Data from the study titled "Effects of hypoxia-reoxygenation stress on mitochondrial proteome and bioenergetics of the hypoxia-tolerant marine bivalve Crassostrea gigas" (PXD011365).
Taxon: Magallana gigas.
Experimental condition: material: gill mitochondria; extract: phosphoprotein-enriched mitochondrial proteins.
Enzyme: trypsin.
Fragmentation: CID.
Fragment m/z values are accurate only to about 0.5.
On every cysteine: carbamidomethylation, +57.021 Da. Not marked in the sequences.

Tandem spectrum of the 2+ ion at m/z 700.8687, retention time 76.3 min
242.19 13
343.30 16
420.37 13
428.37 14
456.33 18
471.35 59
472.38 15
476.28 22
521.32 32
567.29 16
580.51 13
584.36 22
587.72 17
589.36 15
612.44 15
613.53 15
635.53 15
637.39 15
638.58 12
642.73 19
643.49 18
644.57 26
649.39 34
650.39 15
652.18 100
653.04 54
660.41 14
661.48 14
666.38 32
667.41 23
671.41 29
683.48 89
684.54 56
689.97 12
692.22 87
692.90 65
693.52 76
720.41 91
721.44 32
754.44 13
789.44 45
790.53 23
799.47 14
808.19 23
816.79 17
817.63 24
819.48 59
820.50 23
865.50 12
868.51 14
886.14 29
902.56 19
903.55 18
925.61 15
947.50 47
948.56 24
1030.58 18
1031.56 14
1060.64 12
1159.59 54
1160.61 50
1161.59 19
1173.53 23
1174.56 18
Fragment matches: y4 (476.28), y5 (589.36), y6 (660.41), y7 (789.44), y8 (902.56), y9 (1030.58), y10 (1159.59), y10^2 (580.51), y11^2 (644.57), b2 (242.19), b5 (612.44), b8 (925.61), a3 (343.30), a5 (584.36), p-H2O^2 (692.22), y7 13C (790.53), y9 13C (1031.56)
Candidate peptides:
#1 LQEQIEALEAEK, probability 99%
Modified residues: none | Explained intensity: 23% | Bond coverage: 8 of 11 | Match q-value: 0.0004 | Order not shown by the fragments: E9-K12